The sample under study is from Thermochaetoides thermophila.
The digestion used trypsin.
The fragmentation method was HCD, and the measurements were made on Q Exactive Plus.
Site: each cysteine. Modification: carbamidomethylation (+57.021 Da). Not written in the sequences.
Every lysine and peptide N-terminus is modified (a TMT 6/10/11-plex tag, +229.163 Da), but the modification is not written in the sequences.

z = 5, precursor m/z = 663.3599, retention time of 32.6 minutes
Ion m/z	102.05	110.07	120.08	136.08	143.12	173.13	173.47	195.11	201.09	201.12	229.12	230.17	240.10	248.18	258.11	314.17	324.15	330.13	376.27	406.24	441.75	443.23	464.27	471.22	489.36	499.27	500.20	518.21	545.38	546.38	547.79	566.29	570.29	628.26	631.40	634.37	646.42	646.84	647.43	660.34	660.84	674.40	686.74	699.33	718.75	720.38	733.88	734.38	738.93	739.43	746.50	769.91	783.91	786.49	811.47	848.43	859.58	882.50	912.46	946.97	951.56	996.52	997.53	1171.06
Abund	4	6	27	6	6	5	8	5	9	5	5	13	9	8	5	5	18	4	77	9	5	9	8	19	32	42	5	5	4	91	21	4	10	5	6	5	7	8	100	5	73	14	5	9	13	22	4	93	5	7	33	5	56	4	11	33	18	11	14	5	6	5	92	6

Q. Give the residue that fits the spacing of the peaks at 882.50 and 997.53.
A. A difference of 115.03 is observed; it matches aspartate (D), residue mass 115.03.

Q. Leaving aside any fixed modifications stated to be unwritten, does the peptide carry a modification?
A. Negative.

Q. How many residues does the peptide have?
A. Length: 26 residues.

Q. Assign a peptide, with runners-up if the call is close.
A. YAPIHADPPEFVEQSTEAEILVTGIK
Match confidence: almost certain, 99%

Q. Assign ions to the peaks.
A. 376.27 [y1]; 489.36 [y2]; 546.38 [y3]; 647.43 [y4]; 746.50 [y5]; 859.58 [y6]; 464.27 [b2]; 674.40 [b4]; 406.24 [b5++]; 882.50 [b6]; 441.75 [b6++]; 997.53 [b7]; 499.27 [b7++]; 547.79 [b8++]; 660.84 [b10++]; 734.38 [b11++]; 783.91 [b12++]; 848.43 [b13++]; 912.46 [b14++]; 1171.06 [b19++]; 946.97 [b15-H2O++]; 173.13 [int. VT-CO]; 195.11 [int. PP]; 201.09 [int. EA]; 201.12 [int. VT]; 229.12 [int. VE]; 240.10 [int. EQ-H2O]; 258.11 [int. EQ]; 314.17 [int. AEI]; 324.15 [int. PPE]; 330.13 [int. EAE]; 471.22 [int. PPEF]; 570.29 [int. PPEFV]; 699.33 [int. PPEFVE]; 102.05 [imm. E]; 110.07 [imm. H]; 120.08 [imm. F]; 136.08 [imm. Y]; 230.17 [cleaved tag]